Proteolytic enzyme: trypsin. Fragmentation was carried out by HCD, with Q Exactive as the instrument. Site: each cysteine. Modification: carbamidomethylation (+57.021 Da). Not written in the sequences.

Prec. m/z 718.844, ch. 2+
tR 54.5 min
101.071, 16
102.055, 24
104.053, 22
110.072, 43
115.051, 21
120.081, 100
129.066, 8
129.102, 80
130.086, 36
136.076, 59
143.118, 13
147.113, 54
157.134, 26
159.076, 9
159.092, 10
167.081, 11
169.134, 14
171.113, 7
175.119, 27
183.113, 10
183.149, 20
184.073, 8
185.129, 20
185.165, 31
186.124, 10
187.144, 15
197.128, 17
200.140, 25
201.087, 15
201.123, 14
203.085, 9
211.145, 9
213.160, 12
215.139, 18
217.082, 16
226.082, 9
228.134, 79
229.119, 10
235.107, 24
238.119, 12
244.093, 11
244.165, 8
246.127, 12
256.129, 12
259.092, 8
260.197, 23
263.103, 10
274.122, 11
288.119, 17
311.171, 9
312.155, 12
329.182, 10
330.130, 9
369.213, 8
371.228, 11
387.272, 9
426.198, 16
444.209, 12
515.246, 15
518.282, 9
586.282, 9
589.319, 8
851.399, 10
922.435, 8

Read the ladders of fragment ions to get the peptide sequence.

The precursor m/z of 718.844 at charge 2+ translates to a neutral mass of 1435.673 Da.

y series read C-terminus first; origin at water plus a proton (19.018):
y1 147.113: +128.095 = K
y2 260.197: +113.084 = L/I
y4 518.282: +258.085 = possibly E + E
y5 589.319: +71.037 = A
y7 851.399: +262.080 = possibly D + F, or D + M(+15.99), or M + M (order not shown)
y8 922.435: +71.036 = A
From the last y ion to the intact peptide (MH+): 514.25 = a gap of unknown composition

b series | from N-terminus | start H+ (1.007):
b? 115.051: +114.044 = possibly N, or G + G
b? 228.134: +113.083 = L/I
b? 329.182: +101.048 = T
b? 444.209: +115.027 = D
b? 515.246: +71.037 = A
b? 586.282: +71.036 = A

Combined: <gap 114.044>LTDAA<gap 262.080>A<gap 258.085>LK. These steps give only the mass of each gap. L = Leu or Ile.

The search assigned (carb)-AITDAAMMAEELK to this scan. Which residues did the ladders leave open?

114.044 = (carb)-A (calculated 114.043)
262.080 = MM (calculated 262.081)
258.085 = EE (calculated 258.085)
Its calculated mass is 1435.669 Da, and the precursor gives 1435.673.

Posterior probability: 90%
Peaks accounted for: 102.055 -> imm E; 104.053 -> imm M; 115.051 -> b1; 129.102 -> y1-H2O; 130.086 -> y1-NH3; 147.113 -> y1; 200.140 -> a2; 228.134 -> b2; 260.197 -> y2; 274.122 -> internal-AAM; 288.119 -> internal-TDA; 311.171 -> b3-H2O; 329.182 -> b3; 330.130 -> internal-AEE; 371.228 -> y3-H2O; 444.209 -> b4; 515.246 -> b5; 518.282 -> y4; 586.282 -> b6; 589.319 -> y5; 851.399 -> y7; 922.435 -> y8